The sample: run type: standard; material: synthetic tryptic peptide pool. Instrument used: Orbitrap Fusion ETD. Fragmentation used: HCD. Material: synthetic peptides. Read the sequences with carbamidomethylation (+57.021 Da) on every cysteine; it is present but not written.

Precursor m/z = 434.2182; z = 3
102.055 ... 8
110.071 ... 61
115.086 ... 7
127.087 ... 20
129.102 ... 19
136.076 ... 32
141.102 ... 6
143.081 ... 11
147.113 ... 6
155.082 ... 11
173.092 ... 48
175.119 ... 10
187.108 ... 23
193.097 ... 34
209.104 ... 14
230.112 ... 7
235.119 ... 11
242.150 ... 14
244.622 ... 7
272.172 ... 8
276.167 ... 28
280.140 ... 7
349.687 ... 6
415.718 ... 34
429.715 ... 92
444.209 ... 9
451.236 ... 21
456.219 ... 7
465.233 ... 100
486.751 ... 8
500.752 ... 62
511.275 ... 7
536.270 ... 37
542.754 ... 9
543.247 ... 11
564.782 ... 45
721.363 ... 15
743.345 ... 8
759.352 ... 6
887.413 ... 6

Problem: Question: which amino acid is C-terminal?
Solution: G, that is, glycine.

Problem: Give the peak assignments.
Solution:
173.092	y(2)+
230.112	y(3)+
242.150	b(2)+
721.363	b(7)+
429.715	b(8)++
465.233	b(9)++
500.752	b(10)++
536.270	b(11)++
564.782	b(12)++
155.082	y(2)-H2O+
115.086	AA-CO internal
143.081	AA internal
209.104	AH internal
280.140	AAH internal
102.055	imm E
110.071	imm H

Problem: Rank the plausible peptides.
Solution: LQAHEAAHAAAGPG
How sure: near certain

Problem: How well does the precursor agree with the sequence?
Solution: Calculation gives m/z 434.2179, hence an error of +0.6 ppm.

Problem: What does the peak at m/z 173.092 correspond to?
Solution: The peak at m/z 173.092 is assigned to y(2)+, which represents the last 2 residues (PG), charge 1+.